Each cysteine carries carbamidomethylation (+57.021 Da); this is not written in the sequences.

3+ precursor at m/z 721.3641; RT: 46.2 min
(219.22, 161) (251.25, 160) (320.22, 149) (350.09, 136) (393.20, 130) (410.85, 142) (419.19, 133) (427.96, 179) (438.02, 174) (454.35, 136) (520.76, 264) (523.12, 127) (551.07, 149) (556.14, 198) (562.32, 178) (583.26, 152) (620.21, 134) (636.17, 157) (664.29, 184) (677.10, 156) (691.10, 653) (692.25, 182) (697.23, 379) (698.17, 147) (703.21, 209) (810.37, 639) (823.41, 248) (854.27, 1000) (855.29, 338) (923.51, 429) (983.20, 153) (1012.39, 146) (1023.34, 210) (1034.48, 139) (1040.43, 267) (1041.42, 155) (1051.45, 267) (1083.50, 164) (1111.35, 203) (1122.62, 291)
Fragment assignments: y4 (454.35), y5 +E (583.26), y6 +N (697.23), y7 +L (810.37), y8 +L (923.51), y9 +Q (1051.45), y10 +A (1122.62), b5 (691.10), b6 +Y (854.27), b6 2+ (427.96), b7 +W (1040.43), b7 2+ (520.76), b8 +A (1111.35), b8 2+ (556.14), b9 2+ +Q (620.21), b10 2+ +L (677.10), b7-NH3 (1023.34), a7 (1012.39), b5 iso1 (692.25), y6 iso1 (698.17), b6 iso1 (855.29), b7 iso1 (1041.42)
Ranking:
  RNYQEYWAQLLNEGHIK (near certain)
Theoretical neutral mass: 2161.0705 Da; Precursor error: -0.0 ppm; Share of listed intensity explained: 69%; Bonds covered: 9 of 16; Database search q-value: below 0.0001; Protein: Plipastatin synthase subunit E (ppsE, O31827); Residues: 1191-1207; Organism: Bacillus subtilis; Precursor neutral mass: 2161.070 Da; Order taken from the database: R1-E5, G14-K17

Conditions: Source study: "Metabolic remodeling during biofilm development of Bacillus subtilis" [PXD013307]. Organism: Bacillus subtilis subsp. subtilis NCIB 3610 = ATCC 6051 = DSM 10. Cleavage enzyme: trypsin. Acquired with HCD fragmentation. Fragment m/z values are accurate only to about 0.5.